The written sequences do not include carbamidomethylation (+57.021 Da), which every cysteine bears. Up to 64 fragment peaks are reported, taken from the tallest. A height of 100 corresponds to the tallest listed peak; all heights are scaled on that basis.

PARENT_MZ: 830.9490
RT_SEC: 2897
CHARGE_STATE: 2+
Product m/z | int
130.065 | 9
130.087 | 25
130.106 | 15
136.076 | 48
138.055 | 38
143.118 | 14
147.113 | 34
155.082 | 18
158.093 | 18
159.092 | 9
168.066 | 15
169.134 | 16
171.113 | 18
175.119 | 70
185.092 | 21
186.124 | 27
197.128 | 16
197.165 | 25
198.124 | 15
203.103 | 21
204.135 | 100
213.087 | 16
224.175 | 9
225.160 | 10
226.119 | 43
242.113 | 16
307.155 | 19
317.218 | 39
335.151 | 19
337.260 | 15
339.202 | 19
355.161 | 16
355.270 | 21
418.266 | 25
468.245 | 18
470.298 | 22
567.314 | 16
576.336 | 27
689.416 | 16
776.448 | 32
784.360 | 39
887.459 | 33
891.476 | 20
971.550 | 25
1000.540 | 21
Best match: KLLDNWDSLGTTLGK
Estimated confidence: almost certain, 99%
Modifications: none | Chemical formula: C74H121N19O24 | Monoisotopic mass: 1659.8832 Da | Explained intensity: 40% | Backbone bonds with an ion: 10 of 14 | From protein: Apolipoprotein A-I (APOA1, A0A9L0RR06) | Position in protein: 68-82 | Organism: Equus caballus | Peptide ends: one end was not made by the enzyme | Order not shown by the fragments: K1-L3, N5-W6, G10-T11
Peak identities: 147.113 y(1), 204.135 y(2), 317.218 y(3), 418.266 y(4), 576.336 y(6), 689.416 y(7), 776.448 y(8), 891.476 y(9), 355.270 b(3), 470.298 b(4), 130.087 y(1)-NH3, 186.124 y(2)-H2O, 224.175 b(2)-H2O, 225.160 b(2)-NH3, 337.260 b(3)-H2O, 567.314 b(5)-NH3, 159.092 Imm-W

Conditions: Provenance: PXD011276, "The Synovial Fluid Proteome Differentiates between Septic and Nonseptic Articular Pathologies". The biological source of the sample is Equus caballus. Synovial fluid treated with hyaluronidase, low-abundance proteins enriched with ProteoMiner beads, on-bead trypsin digestion with RapiGest; nano-LC C18 2 h gradient, Q Exactive HF positive DDA top12 HCD; Progenesis QI label-free quantification. Recorded for this sample: material: synovial fluid; health: osteochondrosis; extract: ProteoMiner low-abundance protein enrichment, on-bead tryptic digest. Proteolytic enzyme: trypsin.